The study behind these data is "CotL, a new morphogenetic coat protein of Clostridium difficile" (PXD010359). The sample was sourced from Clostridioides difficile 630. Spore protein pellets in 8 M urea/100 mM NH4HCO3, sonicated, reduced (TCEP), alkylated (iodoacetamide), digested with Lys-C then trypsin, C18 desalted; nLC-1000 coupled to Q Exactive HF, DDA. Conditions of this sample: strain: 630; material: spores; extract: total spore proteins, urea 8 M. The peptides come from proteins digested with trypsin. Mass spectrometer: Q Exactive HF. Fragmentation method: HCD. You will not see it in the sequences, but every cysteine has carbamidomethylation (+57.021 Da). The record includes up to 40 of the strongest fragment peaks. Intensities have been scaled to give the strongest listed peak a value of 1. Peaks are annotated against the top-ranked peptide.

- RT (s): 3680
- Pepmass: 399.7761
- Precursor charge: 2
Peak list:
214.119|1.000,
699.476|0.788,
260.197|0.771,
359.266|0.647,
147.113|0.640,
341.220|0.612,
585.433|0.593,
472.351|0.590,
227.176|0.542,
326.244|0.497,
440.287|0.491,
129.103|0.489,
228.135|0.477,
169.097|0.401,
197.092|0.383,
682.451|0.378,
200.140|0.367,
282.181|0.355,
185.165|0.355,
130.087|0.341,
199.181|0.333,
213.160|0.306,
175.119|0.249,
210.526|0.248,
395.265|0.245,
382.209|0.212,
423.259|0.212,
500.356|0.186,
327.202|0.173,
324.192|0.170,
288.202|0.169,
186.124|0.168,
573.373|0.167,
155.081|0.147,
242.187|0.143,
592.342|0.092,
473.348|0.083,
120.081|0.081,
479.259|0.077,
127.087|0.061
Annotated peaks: y1+ (147.113); y2+ (260.197); y3+ (359.266); y4+ (472.351); y5+ (585.433); y6+ (699.476); b2+ (214.119); b3+ (327.202); b4+ (440.287); y1-H2O+ (129.103); y1-NH3+ (130.087); y2-H2O+ (242.187); y6-NH3+ (682.451); b2-NH3+ (197.092); b4-NH3+ (423.259); a2+ (186.124); int LV-CO (185.165); int IL-CO (199.181); int NI-CO (200.140); int LV (213.160); int IL (227.176); int NI (228.135); int ILV (326.244); int NIL (341.220)
Peptide: VNILVIK (99%)
Calculated monoisotopic mass: 797.5375 Da | Precursor error: +0.2 ppm | Protein's organism: Clostridioides difficile | Stretches of unproven order: none